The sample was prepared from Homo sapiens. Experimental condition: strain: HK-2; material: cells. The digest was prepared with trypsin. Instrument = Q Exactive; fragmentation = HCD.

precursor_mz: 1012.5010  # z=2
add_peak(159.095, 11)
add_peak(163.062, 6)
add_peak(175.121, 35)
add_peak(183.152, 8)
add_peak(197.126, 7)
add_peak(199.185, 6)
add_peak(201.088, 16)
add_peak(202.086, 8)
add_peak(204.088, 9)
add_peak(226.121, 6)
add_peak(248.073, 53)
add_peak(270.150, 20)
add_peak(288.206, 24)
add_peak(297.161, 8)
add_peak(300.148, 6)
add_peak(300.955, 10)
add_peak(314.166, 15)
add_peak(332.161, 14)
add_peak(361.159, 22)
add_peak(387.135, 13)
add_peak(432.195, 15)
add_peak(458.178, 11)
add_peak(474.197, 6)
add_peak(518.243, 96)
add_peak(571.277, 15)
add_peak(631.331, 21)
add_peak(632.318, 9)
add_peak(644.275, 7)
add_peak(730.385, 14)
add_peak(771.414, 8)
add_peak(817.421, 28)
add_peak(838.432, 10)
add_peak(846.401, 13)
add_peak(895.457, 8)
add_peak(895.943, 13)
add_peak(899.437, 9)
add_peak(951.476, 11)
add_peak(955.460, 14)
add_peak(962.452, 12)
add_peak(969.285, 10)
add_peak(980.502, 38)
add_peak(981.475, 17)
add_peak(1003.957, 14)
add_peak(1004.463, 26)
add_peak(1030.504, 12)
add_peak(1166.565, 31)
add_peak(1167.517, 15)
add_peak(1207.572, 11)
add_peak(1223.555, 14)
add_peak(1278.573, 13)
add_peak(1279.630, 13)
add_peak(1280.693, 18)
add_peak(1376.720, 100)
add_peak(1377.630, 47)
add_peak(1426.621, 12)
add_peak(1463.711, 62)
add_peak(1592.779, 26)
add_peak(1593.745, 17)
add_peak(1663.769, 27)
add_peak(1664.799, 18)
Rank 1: SC[+57.0215]IAESPLWYSVIPMDR (99%)
Elemental formula: C90H138N22O27S2
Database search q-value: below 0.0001
Neutral mass: 2022.987 Da
Order taken from the database: S1-C2, P14-D16
What each peak is: 1376.720: y11+, 518.243: y4+, 1463.711: y12+, 248.073: b2+, 980.502: y8+, 175.121: y1+, 1166.565: y9+, 817.421: y7+, 1592.779: y13+, 1004.463: p-NH3++ isotope, 361.159: b3+, 631.331: y5+, 201.088: internal AE, 432.195: b4+, 1003.957: p-NH3++, 730.385: y6+, 1279.630: y10+, 1207.572: b10+, 159.095: immonium W